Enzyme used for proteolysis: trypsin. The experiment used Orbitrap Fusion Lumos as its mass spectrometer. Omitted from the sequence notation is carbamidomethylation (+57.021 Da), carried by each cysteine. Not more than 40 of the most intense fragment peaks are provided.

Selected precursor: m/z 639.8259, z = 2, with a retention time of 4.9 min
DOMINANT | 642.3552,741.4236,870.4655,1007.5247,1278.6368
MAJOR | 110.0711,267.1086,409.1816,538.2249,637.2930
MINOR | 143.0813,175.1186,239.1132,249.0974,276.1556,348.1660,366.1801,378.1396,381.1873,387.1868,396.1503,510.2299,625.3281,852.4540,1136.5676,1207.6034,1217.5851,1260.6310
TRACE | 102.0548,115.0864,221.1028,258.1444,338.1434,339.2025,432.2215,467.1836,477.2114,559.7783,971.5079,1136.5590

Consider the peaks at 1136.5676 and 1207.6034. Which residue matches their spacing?
Measured gap 71.0358 versus residue mass 71.0371: a match to alanine (A).

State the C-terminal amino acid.
Arginine (R)

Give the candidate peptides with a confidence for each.
AAEHEVPLQER
Match probability: 99%

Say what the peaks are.
175.1186  y_1
432.2215  y_3
642.3552  y_5
741.4236  y_6
870.4655  y_7
1007.5247  y_8
1136.5676  y_9
1207.6034  y_10
143.0813  b_2
409.1816  b_4
538.2249  b_5
637.2930  b_6
625.3281  y_5-NH3
852.4540  y_7-H2O
559.7783  y_9-H2O++
115.0864  a_2
381.1873  a_4
510.2299  a_5
1278.6368  precursor
239.1132  int. EH-CO
249.0974  int. EH-H2O
267.1086  int. EH
338.1434  int. AEH
339.2025  int. PLQ
378.1396  int. EHE-H2O
396.1503  int. EHE
102.0548  imm(E)
110.0711  imm(H)